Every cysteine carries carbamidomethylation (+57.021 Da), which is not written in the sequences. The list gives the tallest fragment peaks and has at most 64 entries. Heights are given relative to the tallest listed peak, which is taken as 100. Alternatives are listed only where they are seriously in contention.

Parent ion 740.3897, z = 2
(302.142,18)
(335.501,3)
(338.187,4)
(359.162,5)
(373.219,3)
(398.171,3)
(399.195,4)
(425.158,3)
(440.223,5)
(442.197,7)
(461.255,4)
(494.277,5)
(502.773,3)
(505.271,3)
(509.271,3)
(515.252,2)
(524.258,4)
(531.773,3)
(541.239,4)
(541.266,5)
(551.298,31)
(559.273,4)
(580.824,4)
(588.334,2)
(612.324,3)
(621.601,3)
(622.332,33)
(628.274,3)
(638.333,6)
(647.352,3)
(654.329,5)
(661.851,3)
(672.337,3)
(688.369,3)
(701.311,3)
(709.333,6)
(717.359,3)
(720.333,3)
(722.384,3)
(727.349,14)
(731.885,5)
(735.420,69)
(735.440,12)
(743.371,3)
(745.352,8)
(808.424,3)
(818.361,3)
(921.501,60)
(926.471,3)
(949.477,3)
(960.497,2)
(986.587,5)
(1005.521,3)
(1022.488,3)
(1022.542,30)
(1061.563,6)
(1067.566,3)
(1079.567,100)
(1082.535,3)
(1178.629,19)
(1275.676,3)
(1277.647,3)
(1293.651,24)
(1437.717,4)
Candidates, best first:
#1 SVDVGTWIAGVGYR - almost certain, 99%
Mods: none
Molecular formula: C67H102N18O20
Theoretical neutral mass: 1478.7518 Da
Intensity explained: 72%
Bonds covered: 10 of 13
Stretches of unproven order: S1-V2, V11-G12, Y13-R14
Matched peaks:
m/z 338.19: y2+
m/z 461.26: y8++
m/z 494.28: y4+
m/z 502.77: y9-H2O++
m/z 531.77: y10-NH3++
m/z 541.27: b6-H2O+
m/z 551.30: y5+
m/z 559.27: b6+
m/z 580.82: y11-H2O++
m/z 622.33: y6+
m/z 638.33: y12-H2O++
m/z 717.36: a7+
m/z 727.35: b7-H2O+
m/z 735.42: y7+
m/z 745.35: b7+
m/z 921.50: y8+
m/z 1005.52: y9-NH3+
m/z 1022.54: y9+
m/z 1061.56: y10-H2O+
m/z 1067.57: b11-H2O+
m/z 1079.57: y10+
m/z 1178.63: y11+
m/z 1293.65: y12+

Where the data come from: The digesting enzyme was trypsin.